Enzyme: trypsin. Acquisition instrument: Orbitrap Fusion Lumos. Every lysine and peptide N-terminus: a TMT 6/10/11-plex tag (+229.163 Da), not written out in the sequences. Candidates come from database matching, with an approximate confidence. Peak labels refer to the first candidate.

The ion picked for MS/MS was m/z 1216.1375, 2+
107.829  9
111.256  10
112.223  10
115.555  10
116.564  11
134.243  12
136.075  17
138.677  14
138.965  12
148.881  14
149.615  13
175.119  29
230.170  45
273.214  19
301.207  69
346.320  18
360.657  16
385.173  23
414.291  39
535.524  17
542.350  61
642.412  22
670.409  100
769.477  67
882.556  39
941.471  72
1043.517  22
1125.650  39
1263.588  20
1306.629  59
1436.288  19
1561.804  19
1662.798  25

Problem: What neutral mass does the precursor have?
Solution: Computed: 2430.260 Da. Method: (m/z − 1.00728) × 2.

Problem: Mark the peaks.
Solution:
175.12,y1 +R
941.47,y8
1306.63,y11 +YTT
1662.80,y14 +IQD
301.21,b1 +A
414.29,b2 +L
542.35,b3 +Q
670.41,b4 +Q
769.48,b5 +V
882.56,b6 +I
1125.65,b8 +QD
273.21,a1
642.41,a4
136.08,immonium Y
230.17,tag ion

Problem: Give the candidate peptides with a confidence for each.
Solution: ALQQVIQDYTTPPNEELSR
Confidence: almost certain
Other candidates: nothing close

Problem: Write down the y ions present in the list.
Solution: y1, y8, y11 and y14.

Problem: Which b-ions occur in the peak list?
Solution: b1, b2, b3, b4, b5, b6 and b8.

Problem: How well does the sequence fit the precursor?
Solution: Compared with the calculated m/z (1216.1370), the error amounts to +0.4 ppm.